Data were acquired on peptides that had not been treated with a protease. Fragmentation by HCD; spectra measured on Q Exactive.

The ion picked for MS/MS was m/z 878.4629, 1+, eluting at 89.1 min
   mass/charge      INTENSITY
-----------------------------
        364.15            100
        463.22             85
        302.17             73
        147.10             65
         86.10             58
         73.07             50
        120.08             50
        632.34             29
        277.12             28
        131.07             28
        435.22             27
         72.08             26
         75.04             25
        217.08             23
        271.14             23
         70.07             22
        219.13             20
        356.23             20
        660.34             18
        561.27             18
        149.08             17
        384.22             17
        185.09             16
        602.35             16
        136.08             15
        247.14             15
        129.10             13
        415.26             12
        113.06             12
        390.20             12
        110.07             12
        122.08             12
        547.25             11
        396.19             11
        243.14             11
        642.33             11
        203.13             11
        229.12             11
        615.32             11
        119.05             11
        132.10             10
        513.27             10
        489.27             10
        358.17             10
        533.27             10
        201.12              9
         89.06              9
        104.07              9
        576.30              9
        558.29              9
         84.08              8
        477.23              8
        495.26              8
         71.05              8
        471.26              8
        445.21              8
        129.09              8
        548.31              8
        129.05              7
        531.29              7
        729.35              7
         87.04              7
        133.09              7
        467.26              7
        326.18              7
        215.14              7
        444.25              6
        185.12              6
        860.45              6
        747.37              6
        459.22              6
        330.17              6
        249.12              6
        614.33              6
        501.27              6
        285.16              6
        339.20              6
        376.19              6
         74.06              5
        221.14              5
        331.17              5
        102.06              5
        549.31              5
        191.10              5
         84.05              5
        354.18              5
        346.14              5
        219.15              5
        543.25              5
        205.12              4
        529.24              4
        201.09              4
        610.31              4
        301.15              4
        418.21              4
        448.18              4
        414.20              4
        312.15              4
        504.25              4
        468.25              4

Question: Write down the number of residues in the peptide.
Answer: 9 residues.

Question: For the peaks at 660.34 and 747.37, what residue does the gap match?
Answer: The gap equals 87.03 and corresponds to serine (S), which has a residue mass of 87.03.

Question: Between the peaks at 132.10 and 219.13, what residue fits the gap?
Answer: A difference of 87.03 is observed; it matches serine (S), residue mass 87.03.

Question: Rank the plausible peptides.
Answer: FELGGGVSI (confidence 0.99)

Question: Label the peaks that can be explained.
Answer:
132.10: y1
219.13: y2
489.27: y6
602.35: y7
277.12: b2
390.20: b3
504.25: b5
561.27: b6
660.34: b7
747.37: b8
201.12: y2-18
471.26: y6-18
543.25: b6-18
642.33: b7-18
729.35: b8-18
249.12: a2
533.27: a6
632.34: a7
860.45: parent-18
271.14: int GGGV
285.16: int LGGG
301.15: int GGVS
72.08: immonium V
84.05: immonium E-18
86.10: immonium L/I
102.06: immonium E
120.08: immonium F

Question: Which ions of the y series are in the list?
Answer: y1, y2, y6 and y7.

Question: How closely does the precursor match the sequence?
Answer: The expected m/z is 878.4618, making the error +1.2 ppm.

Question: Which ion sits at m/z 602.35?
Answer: Peak at m/z 602.35, assigned y7: the last 7 residues (LGGGVSI), charge 1+.